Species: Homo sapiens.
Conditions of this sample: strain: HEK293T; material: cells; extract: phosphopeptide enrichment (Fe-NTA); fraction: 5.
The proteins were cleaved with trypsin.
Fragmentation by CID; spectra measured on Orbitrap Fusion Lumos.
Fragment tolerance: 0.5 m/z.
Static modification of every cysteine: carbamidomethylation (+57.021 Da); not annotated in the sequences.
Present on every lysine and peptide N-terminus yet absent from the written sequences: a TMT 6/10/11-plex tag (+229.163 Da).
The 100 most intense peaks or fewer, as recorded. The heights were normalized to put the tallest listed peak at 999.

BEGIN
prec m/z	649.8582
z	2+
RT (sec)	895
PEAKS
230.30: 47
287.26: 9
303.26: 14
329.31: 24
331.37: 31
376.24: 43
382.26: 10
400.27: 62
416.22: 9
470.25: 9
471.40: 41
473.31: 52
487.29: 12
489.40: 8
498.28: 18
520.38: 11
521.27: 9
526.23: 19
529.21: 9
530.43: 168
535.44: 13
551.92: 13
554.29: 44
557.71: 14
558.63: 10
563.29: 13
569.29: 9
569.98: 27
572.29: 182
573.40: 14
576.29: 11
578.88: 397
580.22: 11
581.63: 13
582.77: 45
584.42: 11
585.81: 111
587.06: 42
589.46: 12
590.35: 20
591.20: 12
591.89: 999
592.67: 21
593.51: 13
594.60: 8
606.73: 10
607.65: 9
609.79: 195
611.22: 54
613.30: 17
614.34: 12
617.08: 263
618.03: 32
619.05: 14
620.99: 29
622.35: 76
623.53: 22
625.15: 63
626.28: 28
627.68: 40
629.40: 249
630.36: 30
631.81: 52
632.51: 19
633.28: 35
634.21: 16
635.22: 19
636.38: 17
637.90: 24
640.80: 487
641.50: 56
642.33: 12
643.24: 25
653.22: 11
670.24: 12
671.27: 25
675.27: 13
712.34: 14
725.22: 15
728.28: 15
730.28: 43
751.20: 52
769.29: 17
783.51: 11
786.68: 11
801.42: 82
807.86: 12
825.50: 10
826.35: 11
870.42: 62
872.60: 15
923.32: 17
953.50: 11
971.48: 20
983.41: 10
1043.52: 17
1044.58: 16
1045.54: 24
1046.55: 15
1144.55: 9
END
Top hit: TS(ph)ATVGPK
Match confidence: 95%
Modified residues: phosphorylation on S2
Theoretical neutral mass: 1297.7049 Da
Precursor error: -2.3 ppm
Explained intensity: 29%
Species: Homo sapiens
Annotated peaks: parent-H2O^2 at 640.80 | y4 at 629.40 | b4-H3PO4 at 572.29 | y3 at 530.43 | y6 at 801.42 | y7-H3PO4 at 870.42 | b2-H3PO4 at 400.27 | y2 at 473.31 | y1 at 376.24 | b3-H3PO4 at 471.40 | y4 iso1 at 630.36 | b5-H3PO4 at 671.27 | b4-H3PO4 iso1 at 573.40